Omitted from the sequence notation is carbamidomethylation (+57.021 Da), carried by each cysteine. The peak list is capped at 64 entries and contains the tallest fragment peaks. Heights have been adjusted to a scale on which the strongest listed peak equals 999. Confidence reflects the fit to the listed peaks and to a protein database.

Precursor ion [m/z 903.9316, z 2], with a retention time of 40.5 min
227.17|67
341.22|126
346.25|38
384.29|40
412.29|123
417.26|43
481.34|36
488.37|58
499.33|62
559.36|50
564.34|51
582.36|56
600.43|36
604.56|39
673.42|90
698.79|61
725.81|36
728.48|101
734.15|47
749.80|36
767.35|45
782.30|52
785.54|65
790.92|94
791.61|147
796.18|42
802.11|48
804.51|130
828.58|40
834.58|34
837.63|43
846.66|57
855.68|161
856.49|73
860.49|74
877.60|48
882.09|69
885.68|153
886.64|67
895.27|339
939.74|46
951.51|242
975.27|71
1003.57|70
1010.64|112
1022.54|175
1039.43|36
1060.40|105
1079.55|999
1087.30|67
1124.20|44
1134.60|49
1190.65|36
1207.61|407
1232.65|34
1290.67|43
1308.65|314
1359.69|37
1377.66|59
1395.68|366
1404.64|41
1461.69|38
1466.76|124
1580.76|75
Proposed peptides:
1. PENASTKGAFMNAAAGNR, 99%
Mods: none
Chemical formula: C74H119N25O26S
Monoisotopic mass: 1805.8479 Da
Mass error: +0.4 ppm
Explained intensity: 75%
Source protein: T-complex protein 1 subunit delta (CCT4, A0A6J0TJ35)
Location: 113-130
Protein's organism: Pogona vitticeps
Cleavage: one end was not made by the enzyme
Identified fragments: y11 1079.55 | y12 1207.61 | y14 1395.68 | precursor-H2O++ 895.27 | y13 1308.65 | y9 951.51 | y10 1022.54 | y17++ 855.68 | y8 804.51 | b3 341.22 | y15 1466.76 | b4 412.29 | b7 728.48 | y16++ 790.92 | y7 673.42 | y16 1580.76 | b9 856.49 | b10 1003.57 | b2 227.17 | b8 785.54 | b5 499.33 | y14-H2O 1377.66 | y5 488.37 | b6-H2O 582.36 | y6 559.36 | b11 1134.60 | y15++ 734.15 | b8-H2O 767.35 | y13-H2O 1290.67 | y4 417.26 | a4 384.29 | a9 828.58 | y12++ 604.56 | y3 346.25 | b15 1461.69 | y12-NH3 1190.65 | b6 600.43 | b5-H2O 481.34

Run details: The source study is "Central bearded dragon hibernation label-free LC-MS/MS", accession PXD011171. Sample from Pogona vitticeps. Digestion enzyme: trypsin. MS/MS acquired on Orbitrap Fusion Lumos. Fragments were measured at unit resolution, so match them within 0.5 m/z.